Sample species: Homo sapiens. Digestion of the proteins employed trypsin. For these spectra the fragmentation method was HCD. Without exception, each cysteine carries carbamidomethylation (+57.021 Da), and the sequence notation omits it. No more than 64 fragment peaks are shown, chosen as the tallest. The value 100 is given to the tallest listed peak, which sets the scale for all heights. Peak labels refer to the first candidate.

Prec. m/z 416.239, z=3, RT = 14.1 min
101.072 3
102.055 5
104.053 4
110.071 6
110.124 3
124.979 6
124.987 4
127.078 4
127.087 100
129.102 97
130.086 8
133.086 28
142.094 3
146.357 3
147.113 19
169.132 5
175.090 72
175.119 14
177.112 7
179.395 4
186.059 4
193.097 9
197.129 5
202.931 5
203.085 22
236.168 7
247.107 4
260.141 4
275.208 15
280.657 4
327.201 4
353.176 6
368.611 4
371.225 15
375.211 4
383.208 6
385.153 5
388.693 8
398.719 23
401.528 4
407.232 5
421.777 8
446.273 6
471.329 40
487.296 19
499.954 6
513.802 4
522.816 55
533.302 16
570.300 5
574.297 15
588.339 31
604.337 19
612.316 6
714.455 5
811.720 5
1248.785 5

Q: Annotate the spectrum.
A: 147.113 = y1+, 275.208 = y2+, 471.329 = y4+, 236.168 = y4++, 714.455 = y6+, 421.777 = y7++, 487.296 = y8++, 522.816 = y9++, 588.339 = y10++, 203.085 = b2+, 388.693 = b7++, 129.102 = y1-H2O+, 130.086 = y1-NH3+, 175.090 = a2+, 104.053 = M immonium

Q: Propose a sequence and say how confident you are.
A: AMAMKKDPVKK
Confidence in the match: 0.99

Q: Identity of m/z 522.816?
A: m/z 522.816 is due to y9++, that is, the last 9 residues (AMKKDPVKK), charge 2+.

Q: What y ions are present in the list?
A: y1, y2, y4, y6, y7, y8, y9 and y10.

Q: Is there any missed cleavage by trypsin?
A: The chain stayed uncut after K5, K6 and K10, which makes 3.

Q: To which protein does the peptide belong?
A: Heterogeneous nuclear ribonucleoprotein A/B (HNRNPAB, Q99729), residues 144 to 154.